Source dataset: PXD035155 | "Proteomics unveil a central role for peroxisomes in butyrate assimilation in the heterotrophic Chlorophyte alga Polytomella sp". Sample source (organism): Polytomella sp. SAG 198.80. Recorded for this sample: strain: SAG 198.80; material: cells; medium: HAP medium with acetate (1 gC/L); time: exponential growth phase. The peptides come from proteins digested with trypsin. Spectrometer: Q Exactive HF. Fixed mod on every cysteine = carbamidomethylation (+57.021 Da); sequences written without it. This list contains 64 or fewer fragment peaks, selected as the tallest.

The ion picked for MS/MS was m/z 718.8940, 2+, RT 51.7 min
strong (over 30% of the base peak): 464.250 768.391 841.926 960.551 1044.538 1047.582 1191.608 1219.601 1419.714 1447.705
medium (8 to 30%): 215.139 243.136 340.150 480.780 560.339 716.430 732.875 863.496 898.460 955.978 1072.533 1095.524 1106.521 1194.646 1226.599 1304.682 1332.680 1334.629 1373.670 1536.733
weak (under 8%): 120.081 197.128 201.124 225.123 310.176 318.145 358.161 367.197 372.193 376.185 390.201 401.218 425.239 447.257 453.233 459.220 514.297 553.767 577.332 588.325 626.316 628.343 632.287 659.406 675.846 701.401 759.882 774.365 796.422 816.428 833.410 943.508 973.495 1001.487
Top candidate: ELFSPFGVINSVK - 0.99
Formula: C68H105N15O19
Calculated mass: 1435.7711 Da
Error: +1.6 ppm
Matched intensity: 36%
Cleavages seen: 9 of 12
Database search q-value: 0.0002
Residues whose order the peaks leave open: E1-L2, N10-S11, V12-K13
Labelled peaks: 447.257: y4; 560.339: y5; 659.406: y6; 716.430: y7; 863.496: y8; 960.551: y9; 480.780: y9++; 1047.582: y10; 1194.646: y11; 243.136: b2; 390.201: b3; 1191.608: b11; 225.123: b2-H2O; 372.193: b3-H2O; 459.220: b4-H2O; 215.139: a2; 401.218: internal PFGV; 628.343: internal PFGVIN; 120.081: Imm-F